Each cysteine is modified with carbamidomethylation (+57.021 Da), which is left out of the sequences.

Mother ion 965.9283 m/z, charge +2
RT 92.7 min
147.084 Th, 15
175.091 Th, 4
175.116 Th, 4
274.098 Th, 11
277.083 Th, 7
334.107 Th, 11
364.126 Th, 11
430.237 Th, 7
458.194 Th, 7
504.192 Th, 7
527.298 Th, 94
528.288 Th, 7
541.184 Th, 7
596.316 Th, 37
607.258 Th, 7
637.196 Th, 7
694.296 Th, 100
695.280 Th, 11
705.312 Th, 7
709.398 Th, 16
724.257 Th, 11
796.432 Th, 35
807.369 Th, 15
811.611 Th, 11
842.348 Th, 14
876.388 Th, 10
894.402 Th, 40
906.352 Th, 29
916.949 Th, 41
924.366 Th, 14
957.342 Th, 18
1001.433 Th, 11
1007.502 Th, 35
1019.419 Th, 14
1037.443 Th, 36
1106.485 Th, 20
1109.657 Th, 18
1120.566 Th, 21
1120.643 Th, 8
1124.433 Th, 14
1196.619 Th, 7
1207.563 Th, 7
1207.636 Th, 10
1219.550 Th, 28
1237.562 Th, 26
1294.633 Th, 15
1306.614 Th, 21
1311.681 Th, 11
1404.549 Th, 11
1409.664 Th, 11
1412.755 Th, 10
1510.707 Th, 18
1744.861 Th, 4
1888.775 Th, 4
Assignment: SGEM[Oxidation]TDSSLLSIS[Phospho]PPSAR [70%]; or SGEM[Oxidation]TDSSLLSISPPS[Phospho]AR [25%]
The site of the modification is ambiguous.
Observed mass: 1929.842 Da
Fragment annotation for the leading candidate:
y1 175.12
b3 274.10
internal EM[Oxidation] 277.08
internal GEM[Oxidation] 334.11
y4 430.24
y5 527.30
y6-H3PO4 596.32
y6 694.30
y7-H3PO4 709.40
b7 724.26
y8-H3PO4 796.43
y7 807.37
y8-H2O 876.39
y8 894.40
b9-H2O 906.35
precursor-H3PO4++ 916.95
b9 924.37
y9 1007.50
b10-H2O 1019.42
b10 1037.44
b11-H2O 1106.49
y10 1120.57
b12-H2O 1219.55
b12 1237.56
y12 1294.63
y13-H3PO4 1311.68
b13 1404.55
y13 1409.66
y14-H3PO4 1412.76
y14 1510.71

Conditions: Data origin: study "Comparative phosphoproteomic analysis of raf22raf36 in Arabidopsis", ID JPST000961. The biological source of the sample is Arabidopsis thaliana. Cleavage enzyme: trypsin. Acquisition instrument: TripleTOF 5600.